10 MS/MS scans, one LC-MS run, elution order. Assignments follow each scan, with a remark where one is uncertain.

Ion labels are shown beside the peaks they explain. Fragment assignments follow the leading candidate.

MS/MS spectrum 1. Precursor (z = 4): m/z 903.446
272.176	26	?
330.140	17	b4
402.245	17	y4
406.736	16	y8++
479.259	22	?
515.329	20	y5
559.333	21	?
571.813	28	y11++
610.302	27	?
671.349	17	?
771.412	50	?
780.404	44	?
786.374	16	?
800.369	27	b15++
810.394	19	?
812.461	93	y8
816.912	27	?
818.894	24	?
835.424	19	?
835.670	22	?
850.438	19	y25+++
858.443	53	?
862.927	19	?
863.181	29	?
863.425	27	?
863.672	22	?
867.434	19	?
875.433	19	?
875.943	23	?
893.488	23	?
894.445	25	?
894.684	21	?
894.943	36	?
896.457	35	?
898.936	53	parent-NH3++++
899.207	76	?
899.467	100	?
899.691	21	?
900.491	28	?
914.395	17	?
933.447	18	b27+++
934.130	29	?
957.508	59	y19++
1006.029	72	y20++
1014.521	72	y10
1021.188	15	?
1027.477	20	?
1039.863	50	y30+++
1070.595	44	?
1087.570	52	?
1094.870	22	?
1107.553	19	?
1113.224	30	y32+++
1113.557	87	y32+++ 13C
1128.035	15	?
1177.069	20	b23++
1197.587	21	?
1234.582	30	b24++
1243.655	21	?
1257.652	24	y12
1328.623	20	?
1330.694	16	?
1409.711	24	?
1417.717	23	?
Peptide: GSQGYGFNLHGDKTHPGQTISAVDKDSPAEIGGLR selected as M+1, highly likely

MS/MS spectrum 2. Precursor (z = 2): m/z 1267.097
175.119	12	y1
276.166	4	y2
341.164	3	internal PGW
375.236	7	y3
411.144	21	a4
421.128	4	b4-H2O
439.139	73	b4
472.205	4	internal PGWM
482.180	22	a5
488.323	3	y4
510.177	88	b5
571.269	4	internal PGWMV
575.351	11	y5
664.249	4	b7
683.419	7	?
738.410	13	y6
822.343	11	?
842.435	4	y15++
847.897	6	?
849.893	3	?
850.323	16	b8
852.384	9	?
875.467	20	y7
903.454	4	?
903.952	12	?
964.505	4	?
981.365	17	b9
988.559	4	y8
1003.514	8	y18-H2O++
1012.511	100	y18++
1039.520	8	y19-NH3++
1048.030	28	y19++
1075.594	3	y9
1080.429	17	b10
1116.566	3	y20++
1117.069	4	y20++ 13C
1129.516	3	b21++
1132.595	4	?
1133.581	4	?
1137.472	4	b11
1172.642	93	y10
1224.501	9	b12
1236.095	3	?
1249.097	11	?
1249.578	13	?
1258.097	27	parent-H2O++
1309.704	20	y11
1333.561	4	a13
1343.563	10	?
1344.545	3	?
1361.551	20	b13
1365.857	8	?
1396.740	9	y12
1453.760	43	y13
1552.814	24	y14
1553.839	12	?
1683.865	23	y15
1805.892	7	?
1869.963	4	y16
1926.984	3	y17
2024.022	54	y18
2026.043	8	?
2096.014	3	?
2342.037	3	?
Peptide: C(pyrocam)GTHAPGWMVGSHPSLHYSLVTR, more likely than not

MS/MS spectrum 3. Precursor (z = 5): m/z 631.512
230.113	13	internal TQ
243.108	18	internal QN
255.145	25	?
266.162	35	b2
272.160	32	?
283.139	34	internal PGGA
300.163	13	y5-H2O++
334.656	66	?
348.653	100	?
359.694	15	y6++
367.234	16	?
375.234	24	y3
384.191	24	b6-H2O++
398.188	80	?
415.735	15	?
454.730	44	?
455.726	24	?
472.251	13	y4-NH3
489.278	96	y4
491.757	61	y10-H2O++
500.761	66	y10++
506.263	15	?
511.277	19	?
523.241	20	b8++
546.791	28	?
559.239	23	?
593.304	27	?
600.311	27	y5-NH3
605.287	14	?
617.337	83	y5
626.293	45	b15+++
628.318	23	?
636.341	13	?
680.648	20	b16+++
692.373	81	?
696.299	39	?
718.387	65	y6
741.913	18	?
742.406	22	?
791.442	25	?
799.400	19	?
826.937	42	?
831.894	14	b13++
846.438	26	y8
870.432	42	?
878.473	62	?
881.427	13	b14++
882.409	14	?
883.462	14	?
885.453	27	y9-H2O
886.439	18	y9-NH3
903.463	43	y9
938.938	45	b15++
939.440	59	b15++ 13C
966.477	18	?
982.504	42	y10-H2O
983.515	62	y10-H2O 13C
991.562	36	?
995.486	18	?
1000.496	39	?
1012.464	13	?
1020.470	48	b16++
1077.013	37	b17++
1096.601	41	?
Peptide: HKPMYQEMIDKFNVDYLPGGATQNSIR selected as M+1, almost certain

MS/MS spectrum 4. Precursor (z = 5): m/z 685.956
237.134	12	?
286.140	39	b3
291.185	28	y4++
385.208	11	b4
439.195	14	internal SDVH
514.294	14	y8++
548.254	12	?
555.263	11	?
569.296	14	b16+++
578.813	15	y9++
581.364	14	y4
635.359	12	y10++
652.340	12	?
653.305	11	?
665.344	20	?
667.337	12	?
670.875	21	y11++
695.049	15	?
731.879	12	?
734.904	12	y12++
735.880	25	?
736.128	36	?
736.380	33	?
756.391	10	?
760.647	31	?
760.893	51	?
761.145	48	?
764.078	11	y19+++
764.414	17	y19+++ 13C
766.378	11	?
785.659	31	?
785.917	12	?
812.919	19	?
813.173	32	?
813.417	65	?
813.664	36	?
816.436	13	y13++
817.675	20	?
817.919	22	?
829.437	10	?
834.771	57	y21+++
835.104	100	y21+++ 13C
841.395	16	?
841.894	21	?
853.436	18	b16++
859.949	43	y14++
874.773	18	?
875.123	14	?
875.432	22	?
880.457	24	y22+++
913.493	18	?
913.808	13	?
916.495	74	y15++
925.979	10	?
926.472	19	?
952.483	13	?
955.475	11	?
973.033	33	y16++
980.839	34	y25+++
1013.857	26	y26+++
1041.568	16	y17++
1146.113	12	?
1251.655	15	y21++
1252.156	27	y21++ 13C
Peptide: GVEVVSDVHPDHAHILSYQALEFLADLHRR selected as M+2, almost certain

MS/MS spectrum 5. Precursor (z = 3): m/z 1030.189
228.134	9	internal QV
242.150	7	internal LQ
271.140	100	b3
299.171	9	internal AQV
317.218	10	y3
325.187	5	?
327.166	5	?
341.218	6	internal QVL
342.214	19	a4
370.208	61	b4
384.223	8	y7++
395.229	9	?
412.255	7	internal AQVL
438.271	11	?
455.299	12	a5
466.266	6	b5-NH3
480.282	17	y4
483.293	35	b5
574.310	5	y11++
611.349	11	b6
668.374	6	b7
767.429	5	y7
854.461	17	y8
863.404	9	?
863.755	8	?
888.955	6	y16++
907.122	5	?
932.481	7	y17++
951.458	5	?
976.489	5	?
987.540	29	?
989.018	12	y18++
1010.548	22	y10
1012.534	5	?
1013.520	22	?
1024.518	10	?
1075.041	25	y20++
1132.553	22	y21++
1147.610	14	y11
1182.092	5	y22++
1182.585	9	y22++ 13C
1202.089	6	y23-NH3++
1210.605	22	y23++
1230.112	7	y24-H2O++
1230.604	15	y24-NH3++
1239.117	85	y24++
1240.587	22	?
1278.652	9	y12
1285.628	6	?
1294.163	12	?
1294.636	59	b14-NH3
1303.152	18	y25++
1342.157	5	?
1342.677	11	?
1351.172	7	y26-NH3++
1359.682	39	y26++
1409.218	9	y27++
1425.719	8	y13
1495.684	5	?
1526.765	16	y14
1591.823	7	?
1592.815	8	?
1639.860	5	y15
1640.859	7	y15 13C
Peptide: AAQVLQGGVDGDLSHLTFMHGVSTSVYGLK selected as M+1, almost certain

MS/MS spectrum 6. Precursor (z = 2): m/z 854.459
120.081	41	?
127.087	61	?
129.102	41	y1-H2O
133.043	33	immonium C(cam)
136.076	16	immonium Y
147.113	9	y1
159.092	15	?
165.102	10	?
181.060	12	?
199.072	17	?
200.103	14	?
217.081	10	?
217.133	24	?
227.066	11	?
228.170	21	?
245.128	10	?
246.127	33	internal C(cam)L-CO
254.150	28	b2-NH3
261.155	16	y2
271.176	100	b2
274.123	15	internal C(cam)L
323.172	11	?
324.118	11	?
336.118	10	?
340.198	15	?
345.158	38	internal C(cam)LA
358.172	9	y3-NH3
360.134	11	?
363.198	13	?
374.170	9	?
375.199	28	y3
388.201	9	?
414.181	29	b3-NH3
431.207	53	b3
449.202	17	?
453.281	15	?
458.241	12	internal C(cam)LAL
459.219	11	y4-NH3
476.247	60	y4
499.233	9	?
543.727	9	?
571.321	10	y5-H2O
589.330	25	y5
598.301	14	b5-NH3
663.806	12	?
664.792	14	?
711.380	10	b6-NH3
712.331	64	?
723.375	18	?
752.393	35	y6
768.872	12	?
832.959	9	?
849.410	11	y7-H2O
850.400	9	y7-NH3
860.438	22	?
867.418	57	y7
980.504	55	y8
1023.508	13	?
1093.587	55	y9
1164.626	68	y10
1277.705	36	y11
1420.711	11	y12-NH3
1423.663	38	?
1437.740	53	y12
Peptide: VK(carb)C(cam)LALLDYLTNNK, more likely than not; (carb)-VKC(cam)LALLDYLTNNK, less likely

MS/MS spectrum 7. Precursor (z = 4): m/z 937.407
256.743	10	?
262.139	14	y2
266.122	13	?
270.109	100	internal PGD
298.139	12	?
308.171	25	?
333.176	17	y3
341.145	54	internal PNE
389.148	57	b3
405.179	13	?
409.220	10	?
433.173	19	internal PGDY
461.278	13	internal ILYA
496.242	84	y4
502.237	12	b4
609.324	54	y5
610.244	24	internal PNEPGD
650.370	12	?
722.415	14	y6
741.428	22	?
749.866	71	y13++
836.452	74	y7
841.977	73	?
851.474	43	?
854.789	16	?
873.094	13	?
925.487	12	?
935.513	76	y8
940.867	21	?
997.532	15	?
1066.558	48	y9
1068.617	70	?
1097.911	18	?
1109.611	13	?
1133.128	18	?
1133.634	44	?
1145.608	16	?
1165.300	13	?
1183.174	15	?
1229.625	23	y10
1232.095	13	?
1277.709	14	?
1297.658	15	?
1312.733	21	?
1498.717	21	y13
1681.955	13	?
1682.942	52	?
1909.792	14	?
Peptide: IDC(cam)IDNGDGSC(cam)DVHYWPNEPGDYMVNILYADK selected as M+1, more likely than not; IDC(cam)IDN(deam)GDGSC(cam)DVHYWPNEPGDYMVNILYADK, less likely

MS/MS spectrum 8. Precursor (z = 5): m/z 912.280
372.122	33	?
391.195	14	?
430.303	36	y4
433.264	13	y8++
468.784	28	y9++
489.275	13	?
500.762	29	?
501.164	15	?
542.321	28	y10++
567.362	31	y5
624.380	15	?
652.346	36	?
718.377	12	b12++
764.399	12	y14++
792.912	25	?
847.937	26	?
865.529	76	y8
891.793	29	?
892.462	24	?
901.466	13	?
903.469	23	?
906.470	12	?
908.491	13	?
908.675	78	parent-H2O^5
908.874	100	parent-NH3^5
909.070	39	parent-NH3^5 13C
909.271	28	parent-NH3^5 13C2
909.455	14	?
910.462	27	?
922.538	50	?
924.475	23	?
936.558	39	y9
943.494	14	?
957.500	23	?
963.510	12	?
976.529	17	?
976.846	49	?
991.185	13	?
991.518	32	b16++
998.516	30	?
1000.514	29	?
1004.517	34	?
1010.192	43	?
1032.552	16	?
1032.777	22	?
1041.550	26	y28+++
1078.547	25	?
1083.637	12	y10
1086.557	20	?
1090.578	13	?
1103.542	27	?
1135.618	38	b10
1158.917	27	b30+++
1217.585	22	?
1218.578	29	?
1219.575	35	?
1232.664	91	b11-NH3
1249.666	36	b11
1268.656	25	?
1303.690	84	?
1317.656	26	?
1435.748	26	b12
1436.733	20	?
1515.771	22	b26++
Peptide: QAGSIRYIFVNWK(carb)M(ox)VEVLAEEAHVVTPMSEFAGQIHAIVK, less likely

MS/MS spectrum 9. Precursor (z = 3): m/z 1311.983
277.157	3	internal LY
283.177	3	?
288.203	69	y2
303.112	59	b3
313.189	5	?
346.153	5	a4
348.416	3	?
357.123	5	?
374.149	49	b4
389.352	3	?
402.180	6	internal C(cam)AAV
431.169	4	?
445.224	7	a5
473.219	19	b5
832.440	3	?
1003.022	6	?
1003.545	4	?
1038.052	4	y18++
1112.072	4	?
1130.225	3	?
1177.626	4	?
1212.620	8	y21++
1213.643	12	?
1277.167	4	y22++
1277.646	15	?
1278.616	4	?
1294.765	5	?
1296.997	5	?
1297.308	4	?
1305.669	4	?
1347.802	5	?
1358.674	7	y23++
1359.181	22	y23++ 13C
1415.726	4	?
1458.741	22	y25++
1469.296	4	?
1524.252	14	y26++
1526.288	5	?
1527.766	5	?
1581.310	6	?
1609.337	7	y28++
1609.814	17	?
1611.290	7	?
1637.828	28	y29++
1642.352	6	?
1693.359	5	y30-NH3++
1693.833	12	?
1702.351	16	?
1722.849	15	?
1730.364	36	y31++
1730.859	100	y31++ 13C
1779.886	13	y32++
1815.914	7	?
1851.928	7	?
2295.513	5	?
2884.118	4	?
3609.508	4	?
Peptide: AC(cam)AAVGQGGLMSLYEAMFAQYGLTC(cam)GQILLTRPDLR selected as M+2, highly likely; AC(cam)AAVGQ(deam)GGLMSLYEAMFAQYGLTC(cam)GQILLTRPDLR selected as M+1, less likely

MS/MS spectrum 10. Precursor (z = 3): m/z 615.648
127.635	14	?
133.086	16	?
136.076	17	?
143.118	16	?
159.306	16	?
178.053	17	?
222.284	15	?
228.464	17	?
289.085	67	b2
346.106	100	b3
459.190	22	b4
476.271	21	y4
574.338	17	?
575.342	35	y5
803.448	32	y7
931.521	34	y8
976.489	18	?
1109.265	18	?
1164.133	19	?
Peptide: (fo)-MEGLQDVIQDIVSEIK, about even

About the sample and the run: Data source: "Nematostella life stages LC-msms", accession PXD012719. Source species: Nematostella vectensis. Eggs dejellied with cysteine; lysis in 8 M urea/ammonium bicarbonate, DTT/iodoacetamide, trypsin digestion, C18 StageTip desalting; nanoUHPLC 180-min gradient on 50 cm PepMap C18, Q Exactive Plus, data-dependent top-15 HCD. Digestion protease: trypsin. The technique used to fragment the peptides was HCD.